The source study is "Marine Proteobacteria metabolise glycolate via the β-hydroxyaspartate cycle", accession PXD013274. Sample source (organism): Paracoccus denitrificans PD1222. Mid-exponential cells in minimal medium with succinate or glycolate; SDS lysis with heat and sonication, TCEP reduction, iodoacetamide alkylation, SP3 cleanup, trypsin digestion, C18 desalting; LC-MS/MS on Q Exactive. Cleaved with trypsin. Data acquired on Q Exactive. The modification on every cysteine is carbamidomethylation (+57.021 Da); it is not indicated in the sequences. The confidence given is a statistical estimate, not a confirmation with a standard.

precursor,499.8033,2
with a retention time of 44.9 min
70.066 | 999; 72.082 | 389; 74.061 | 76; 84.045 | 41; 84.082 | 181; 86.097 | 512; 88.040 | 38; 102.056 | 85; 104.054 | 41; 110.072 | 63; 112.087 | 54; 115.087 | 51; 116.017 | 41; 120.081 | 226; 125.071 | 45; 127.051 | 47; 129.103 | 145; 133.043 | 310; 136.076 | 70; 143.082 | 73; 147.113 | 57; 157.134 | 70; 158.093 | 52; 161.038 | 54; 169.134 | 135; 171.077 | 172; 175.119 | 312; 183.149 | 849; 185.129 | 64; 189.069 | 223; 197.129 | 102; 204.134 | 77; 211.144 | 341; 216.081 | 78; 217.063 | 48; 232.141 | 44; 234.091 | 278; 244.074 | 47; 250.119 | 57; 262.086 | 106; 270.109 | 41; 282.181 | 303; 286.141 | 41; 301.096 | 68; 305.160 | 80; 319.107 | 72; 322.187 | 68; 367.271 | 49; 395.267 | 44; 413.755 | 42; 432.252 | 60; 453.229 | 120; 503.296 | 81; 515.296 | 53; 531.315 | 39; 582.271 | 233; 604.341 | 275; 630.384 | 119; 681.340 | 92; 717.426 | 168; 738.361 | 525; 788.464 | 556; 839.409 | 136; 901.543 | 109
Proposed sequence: PIAITAVSAR
Estimated confidence: 99%
Molecular formula: C44H79N13O13
Calculated monoisotopic mass: 997.5920 Da
Mass error: +0.0 ppm
Explained intensity: 53%
Backbone bonds with an ion: 6 of 9
Protein's organism: Paracoccus denitrificans
Neutral mass: 997.592 Da
What each peak is: immonium P 70.066, immonium V 72.082, immonium T 74.061, immonium L/I 86.097, immonium R-NH3 112.087, internal IA-CO 157.134, y1-NH3+ 158.093, y1+ 175.119, a2+ 183.149, internal IA 185.129, b2+ 211.144, b3+ 282.181, a4+ 367.271, b4+ 395.267, y5+ 503.296, y6+ 604.341, y7+ 717.426, y8+ 788.464, y9+ 901.543